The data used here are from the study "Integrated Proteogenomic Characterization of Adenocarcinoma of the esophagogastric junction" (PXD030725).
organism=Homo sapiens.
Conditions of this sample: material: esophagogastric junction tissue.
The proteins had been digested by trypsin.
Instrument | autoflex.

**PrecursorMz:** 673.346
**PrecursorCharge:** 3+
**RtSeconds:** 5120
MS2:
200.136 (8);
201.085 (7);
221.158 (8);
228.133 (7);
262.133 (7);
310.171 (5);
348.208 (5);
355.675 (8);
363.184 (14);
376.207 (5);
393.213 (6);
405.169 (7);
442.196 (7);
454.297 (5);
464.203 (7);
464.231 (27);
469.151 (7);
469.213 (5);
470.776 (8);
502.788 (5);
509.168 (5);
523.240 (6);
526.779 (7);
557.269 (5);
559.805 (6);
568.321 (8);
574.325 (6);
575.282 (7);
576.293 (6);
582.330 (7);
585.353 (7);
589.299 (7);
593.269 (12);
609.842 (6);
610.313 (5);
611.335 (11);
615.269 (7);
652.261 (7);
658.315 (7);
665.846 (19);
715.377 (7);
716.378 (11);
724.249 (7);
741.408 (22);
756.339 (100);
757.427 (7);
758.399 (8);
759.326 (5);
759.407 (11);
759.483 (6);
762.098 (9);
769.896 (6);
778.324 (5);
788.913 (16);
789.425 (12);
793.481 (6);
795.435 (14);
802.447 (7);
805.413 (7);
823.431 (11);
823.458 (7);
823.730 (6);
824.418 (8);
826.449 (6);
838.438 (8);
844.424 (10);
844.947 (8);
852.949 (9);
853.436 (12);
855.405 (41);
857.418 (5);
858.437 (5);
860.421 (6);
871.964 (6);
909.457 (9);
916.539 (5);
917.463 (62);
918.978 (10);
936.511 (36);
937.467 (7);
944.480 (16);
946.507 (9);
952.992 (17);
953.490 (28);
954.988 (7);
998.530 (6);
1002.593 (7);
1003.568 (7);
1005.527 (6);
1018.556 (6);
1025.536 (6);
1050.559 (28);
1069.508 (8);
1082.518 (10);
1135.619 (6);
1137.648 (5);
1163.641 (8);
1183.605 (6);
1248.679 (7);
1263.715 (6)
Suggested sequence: not identified